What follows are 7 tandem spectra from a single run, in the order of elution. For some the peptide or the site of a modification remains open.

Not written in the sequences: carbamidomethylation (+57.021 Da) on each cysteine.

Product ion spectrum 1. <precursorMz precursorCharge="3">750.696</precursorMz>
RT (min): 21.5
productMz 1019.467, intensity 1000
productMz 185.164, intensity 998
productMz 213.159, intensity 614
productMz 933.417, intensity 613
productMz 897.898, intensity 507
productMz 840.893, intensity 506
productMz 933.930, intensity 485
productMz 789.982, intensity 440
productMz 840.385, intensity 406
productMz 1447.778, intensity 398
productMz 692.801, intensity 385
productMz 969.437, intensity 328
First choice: LVTAADSSADSSN(+0.98)GSGEKPAEKK
Confidence: about even, 40%
Ions assigned: [(1019.467, "y21 2+"), (185.164, "a2"), (213.159, "b2"), (933.417, "y19 2+"), (897.898, "y18 2+"), (840.893, "y17 2+ M+1"), (840.385, "y17 2+")]

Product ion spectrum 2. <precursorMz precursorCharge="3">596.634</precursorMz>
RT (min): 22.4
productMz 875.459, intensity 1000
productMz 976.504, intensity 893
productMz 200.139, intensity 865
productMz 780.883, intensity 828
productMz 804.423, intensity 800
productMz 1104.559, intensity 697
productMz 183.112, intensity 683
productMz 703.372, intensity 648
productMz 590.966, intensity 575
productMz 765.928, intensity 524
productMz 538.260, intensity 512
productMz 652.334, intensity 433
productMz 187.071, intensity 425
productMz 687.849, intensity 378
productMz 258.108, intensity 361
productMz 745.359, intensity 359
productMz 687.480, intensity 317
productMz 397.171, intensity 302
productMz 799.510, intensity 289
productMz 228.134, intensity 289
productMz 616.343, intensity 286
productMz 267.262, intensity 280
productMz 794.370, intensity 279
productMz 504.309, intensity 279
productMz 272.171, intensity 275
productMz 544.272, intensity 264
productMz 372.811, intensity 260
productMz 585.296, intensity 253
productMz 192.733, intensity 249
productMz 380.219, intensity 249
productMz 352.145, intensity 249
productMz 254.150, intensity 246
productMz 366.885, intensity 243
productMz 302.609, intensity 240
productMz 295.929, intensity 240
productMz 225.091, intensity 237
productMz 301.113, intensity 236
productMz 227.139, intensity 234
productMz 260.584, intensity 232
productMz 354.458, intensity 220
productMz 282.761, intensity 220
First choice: QVADAAQQTATSSEKPR
Confidence: almost certain, 99%
Ions assigned: [(875.459, "y8"), (976.504, "y9"), (200.139, "a2"), (780.883, "y15 2+"), (804.423, "y7"), (1104.559, "y10"), (703.372, "y6"), (590.966, "precursor-NH3 3+"), (538.260, "b6-H2O"), (652.334, "y12 2+"), (187.071, "AD internal"), (687.849, "y13 2+"), (258.108, "ADA internal"), (745.359, "y14 2+"), (397.171, "b4-NH3"), (228.134, "b2"), (616.343, "y5"), (794.370, "b8-H2O"), (272.171, "y2"), (544.272, "y10-NH3 2+")]

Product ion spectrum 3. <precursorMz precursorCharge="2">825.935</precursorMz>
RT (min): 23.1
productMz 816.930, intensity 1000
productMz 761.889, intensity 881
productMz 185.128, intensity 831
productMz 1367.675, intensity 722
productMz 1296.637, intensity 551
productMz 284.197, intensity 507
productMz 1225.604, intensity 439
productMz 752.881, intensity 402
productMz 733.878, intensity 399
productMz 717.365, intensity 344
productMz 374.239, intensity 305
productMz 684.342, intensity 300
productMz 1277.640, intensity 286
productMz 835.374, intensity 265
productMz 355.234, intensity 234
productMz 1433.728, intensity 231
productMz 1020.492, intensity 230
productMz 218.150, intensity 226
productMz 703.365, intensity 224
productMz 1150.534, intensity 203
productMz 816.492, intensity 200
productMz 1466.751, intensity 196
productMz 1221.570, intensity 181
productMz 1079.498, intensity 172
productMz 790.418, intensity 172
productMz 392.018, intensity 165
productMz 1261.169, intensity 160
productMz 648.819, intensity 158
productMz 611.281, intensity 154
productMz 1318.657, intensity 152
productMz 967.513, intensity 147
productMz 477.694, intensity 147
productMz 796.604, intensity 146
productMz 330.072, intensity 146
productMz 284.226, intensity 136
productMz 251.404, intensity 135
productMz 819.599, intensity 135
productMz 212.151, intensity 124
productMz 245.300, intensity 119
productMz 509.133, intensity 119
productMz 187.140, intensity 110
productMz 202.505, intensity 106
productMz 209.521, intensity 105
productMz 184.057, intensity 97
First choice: ALVAAEEEGKEKGVAK + a sodium ion in place of a proton (+21.982 Da) (site open)
Confidence: highly likely, 90%
Ions assigned: [(816.930, "precursor-H2O 2+"), (185.128, "b2"), (1367.675, "y13"), (1296.637, "y12"), (284.197, "b3"), (1225.604, "y11"), (752.881, "b15 2+"), (733.878, "y14 2+"), (717.365, "b14 2+"), (374.239, "y4"), (684.342, "y13 2+"), (1277.640, "b12"), (835.374, "b8"), (355.234, "b4"), (1433.728, "b14"), (1020.492, "b10"), (218.150, "y2"), (816.492, "y8"), (1466.751, "y14"), (790.418, "y15 2+"), (648.819, "y12 2+"), (967.513, "y9")]

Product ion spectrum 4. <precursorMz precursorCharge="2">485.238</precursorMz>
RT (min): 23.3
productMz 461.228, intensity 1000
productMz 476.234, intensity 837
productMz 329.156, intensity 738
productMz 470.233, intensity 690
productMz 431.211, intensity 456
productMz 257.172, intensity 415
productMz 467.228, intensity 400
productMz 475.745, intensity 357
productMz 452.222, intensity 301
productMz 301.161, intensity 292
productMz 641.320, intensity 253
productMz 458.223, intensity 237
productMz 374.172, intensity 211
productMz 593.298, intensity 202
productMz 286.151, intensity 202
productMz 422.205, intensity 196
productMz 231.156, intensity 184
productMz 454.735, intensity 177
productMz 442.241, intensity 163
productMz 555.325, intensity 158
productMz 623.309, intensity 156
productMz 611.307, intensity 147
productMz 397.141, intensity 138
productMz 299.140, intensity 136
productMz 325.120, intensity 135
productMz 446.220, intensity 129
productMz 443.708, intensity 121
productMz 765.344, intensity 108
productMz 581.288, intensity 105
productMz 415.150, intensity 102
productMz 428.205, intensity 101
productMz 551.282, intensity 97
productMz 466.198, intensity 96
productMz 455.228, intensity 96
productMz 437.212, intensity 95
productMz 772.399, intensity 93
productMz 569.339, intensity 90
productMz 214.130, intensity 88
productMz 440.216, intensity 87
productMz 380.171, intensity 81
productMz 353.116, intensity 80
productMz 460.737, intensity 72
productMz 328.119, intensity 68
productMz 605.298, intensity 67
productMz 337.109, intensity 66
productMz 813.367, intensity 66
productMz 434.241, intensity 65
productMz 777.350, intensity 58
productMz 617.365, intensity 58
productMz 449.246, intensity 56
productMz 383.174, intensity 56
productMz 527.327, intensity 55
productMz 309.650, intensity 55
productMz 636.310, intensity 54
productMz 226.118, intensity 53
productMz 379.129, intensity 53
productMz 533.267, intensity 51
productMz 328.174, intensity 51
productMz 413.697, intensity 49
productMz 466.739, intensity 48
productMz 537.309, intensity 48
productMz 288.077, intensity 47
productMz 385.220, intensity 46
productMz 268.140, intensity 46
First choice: RGDLISER + an aluminium ion in place of three protons (+23.958 Da) (site open)
Confidence: highly likely, 90%
Ions assigned: [(476.234, "precursor-H2O 2+"), (329.156, "b3"), (301.161, "a3"), (641.320, "y5"), (442.241, "b4"), (555.325, "b5"), (623.309, "y5-H2O"), (397.141, "y3-H2O"), (415.150, "y3"), (214.130, "b2"), (328.119, "y2"), (813.367, "y7"), (777.350, "b7-H2O"), (527.327, "a5"), (537.309, "b5-H2O")]

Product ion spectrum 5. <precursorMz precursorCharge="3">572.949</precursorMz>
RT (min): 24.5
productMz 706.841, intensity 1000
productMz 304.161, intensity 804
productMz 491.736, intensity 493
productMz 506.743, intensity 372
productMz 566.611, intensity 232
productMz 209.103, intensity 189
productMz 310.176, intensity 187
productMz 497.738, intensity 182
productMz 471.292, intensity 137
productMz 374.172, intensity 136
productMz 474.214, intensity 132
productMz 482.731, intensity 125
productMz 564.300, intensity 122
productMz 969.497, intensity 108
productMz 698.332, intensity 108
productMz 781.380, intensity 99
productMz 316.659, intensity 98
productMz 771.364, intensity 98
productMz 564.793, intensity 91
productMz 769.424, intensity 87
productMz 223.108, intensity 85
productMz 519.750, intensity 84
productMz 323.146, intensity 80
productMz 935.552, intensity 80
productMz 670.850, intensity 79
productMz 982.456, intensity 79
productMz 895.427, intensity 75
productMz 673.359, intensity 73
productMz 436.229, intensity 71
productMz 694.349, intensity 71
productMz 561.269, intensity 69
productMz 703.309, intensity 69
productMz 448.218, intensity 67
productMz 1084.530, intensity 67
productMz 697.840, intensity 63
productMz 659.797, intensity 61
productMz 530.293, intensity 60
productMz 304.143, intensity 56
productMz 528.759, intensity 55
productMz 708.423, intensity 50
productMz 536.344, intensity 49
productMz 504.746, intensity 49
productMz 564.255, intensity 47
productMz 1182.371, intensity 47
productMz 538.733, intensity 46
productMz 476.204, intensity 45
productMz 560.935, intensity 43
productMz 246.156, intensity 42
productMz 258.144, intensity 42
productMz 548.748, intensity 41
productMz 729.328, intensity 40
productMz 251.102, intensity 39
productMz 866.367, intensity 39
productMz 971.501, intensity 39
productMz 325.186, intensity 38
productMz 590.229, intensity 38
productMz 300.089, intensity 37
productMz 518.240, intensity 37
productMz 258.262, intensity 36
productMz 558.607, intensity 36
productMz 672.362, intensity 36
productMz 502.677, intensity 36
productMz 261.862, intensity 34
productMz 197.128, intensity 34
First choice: QLRIEEAEDRGDER as its M+1 isotope
Confidence: almost certain, 99%
Ions assigned: [(706.841, "b12 2+"), (304.161, "y2"), (566.611, "precursor-H2O 3+"), (374.172, "y6 2+"), (474.214, "y8 2+"), (969.497, "b8"), (698.332, "b12-NH3 2+"), (316.659, "y5 2+"), (771.364, "b13 2+"), (769.424, "b6"), (1084.530, "b9"), (697.840, "b12-H2O 2+"), (659.797, "y11 2+"), (538.733, "y9 2+"), (729.328, "y6-H2O")]

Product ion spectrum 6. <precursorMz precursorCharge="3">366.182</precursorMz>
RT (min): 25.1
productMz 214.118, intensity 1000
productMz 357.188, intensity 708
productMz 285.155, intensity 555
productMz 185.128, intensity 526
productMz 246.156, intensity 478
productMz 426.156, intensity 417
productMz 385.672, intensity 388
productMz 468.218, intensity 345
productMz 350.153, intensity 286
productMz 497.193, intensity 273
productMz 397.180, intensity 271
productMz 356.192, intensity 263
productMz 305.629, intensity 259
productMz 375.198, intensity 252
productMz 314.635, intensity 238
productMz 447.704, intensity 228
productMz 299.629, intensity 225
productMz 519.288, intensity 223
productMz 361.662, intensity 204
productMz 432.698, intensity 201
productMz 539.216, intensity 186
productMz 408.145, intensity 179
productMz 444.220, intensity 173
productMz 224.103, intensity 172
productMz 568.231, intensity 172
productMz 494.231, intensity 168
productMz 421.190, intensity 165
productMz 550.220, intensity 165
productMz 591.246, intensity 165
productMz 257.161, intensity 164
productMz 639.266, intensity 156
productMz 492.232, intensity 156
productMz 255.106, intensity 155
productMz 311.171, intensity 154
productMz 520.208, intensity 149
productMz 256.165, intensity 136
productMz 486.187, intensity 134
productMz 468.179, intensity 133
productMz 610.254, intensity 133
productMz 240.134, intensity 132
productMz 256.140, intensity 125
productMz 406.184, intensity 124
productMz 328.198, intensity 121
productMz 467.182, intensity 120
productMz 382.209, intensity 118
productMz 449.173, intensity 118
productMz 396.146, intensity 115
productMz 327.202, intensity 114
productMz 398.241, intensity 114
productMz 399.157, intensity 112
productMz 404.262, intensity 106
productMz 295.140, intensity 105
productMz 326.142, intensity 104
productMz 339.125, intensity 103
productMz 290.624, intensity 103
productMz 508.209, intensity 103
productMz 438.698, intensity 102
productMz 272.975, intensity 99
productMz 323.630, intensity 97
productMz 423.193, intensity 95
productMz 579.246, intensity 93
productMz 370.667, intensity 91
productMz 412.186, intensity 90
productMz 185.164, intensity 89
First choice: LAAAAAAASEAR with an aluminium ion in place of three protons (+23.958 Da); the site is not settled
Confidence: highly likely, 90%
Ions assigned: [(214.118, "AAA internal"), (285.155, "AAAA internal"), (185.128, "b2"), (246.156, "y2"), (385.672, "y8 2+"), (350.153, "y7 2+"), (305.629, "y6-H2O 2+"), (314.635, "y6 2+"), (447.704, "y10-H2O 2+"), (539.216, "y5-H2O"), (421.190, "y9 2+"), (492.232, "y11 2+"), (256.165, "b3"), (486.187, "y4"), (468.179, "y4-H2O"), (610.254, "y6-H2O"), (327.202, "b4"), (398.241, "b5"), (399.157, "y3"), (412.186, "y9-H2O 2+")]

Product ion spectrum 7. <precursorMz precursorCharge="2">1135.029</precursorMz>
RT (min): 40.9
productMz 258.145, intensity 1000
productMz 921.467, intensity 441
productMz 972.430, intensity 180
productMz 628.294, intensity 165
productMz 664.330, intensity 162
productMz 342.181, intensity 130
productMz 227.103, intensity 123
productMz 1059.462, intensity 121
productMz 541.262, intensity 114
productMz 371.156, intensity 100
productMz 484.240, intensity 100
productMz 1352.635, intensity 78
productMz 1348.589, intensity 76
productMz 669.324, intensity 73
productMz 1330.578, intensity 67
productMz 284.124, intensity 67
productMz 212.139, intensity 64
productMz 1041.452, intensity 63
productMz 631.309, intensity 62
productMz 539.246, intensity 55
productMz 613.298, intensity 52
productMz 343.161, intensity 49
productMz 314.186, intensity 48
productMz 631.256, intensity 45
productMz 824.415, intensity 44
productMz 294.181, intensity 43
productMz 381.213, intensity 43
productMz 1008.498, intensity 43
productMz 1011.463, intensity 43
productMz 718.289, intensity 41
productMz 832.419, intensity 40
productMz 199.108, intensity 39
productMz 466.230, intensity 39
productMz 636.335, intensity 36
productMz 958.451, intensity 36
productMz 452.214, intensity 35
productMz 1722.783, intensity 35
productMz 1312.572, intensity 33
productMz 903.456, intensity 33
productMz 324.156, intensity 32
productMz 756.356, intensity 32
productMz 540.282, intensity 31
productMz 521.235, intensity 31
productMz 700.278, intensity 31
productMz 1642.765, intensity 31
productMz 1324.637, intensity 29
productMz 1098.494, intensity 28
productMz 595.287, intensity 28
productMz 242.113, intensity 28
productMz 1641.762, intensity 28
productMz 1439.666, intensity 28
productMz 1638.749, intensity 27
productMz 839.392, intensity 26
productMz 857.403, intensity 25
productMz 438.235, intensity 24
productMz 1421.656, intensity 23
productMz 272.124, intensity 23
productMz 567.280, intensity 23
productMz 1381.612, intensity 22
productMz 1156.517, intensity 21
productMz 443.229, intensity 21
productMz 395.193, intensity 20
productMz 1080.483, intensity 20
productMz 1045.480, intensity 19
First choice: STTPPFPTESTDSPPVSGPEPAA
Confidence: highly likely, 85%
Ions assigned: [(258.145, "y3"), (921.467, "y10"), (628.294, "y7"), (342.181, "PPF internal"), (227.103, "PE internal"), (541.262, "y6"), (371.156, "SGPE internal"), (484.240, "b5"), (1348.589, "b13"), (669.324, "PPFPTE internal"), (1330.578, "b13-H2O"), (284.124, "GPE internal"), (631.309, "b6"), (613.298, "b6-H2O"), (631.256, "PTESTD internal"), (824.415, "y9"), (294.181, "PPV internal"), (381.213, "SPPV internal"), (1008.498, "y11"), (199.108, "TP internal"), (466.230, "b5-H2O"), (958.451, "b9"), (903.456, "y10-H2O"), (324.156, "PEP internal"), (540.282, "PPFPT internal"), (1642.765, "b16 M+1"), (242.113, "SGP internal"), (1641.762, "b16"), (1638.749, "y17"), (438.235, "PPVSG internal"), (272.124, "b3-H2O"), (567.280, "PVSGPE internal"), (443.229, "TPPF internal"), (395.193, "PEPA internal"), (1045.480, "b10")]

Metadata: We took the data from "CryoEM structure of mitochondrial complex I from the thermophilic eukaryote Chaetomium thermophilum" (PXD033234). Organism: Thermochaetoides thermophila. Sample conditions: material: purified mitochondrial complex I. The protease used was trypsin. The fragmentation method was HCD, and the measurements were made on Orbitrap Fusion Lumos.